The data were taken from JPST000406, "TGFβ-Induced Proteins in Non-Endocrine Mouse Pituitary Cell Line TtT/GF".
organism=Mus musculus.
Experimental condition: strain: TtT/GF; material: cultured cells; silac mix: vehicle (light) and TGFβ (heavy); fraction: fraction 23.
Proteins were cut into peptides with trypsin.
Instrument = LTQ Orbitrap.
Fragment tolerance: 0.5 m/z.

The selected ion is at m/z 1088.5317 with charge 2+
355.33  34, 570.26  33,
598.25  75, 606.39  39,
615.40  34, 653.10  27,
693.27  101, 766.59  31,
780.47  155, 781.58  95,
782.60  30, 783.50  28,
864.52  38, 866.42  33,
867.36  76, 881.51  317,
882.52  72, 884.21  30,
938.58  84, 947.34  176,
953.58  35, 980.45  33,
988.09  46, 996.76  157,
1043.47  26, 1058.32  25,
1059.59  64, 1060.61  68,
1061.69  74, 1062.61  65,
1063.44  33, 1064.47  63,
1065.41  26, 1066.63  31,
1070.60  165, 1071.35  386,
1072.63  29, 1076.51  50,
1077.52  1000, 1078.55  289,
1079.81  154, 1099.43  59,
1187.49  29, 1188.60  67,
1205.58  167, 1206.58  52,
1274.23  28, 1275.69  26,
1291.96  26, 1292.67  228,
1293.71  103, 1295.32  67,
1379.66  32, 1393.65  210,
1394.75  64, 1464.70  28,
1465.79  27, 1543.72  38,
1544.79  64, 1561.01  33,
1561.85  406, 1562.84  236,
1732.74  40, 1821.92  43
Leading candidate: LAVC[Carbamidomethyl]GNPATSQPVTSSNHSSR[Label:13C(6)] (high, 99%)
Monoisotopic mass: 2175.0434 Da
Intensity explained: 76%
Backbone bonds with an ion: 15 of 20
Precursor neutral mass: 2175.049 Da
Stretches of unproven order: L1-A2, G5-N6, N17-H18, S19-R21
Explained peaks: 355.33 y3, 606.39 y5, 693.27 y6, 780.47 y7, 881.51 y8, 980.45 y9, 1077.52 y10, 1205.58 y11, 1292.67 y12, 1393.65 y13, 1464.70 y14, 1561.85 y15, 1732.74 y17, 947.34 y18++, 996.76 y19++, 615.40 b6, 1099.43 b11, 1821.92 b18, 864.52 y8-NH3, 1059.59 y10-H2O, 1060.61 y10-NH3, 1187.49 y11-H2O, 1188.60 y11-NH3, 1275.69 y12-NH3, 1543.72 y15-H2O, 1544.79 y15-NH3, 598.25 b6-NH3, 866.42 b9-H2O, 867.36 b9-NH3, 953.58 b10-H2O, 1379.66 b14-NH3, 1079.81 precursor-H2O++, 882.52 y8 isotope, 1078.55 y10 isotope, 1206.58 y11 isotope, 1293.71 y12 isotope, 1394.75 y13 isotope, 1562.84 y15 isotope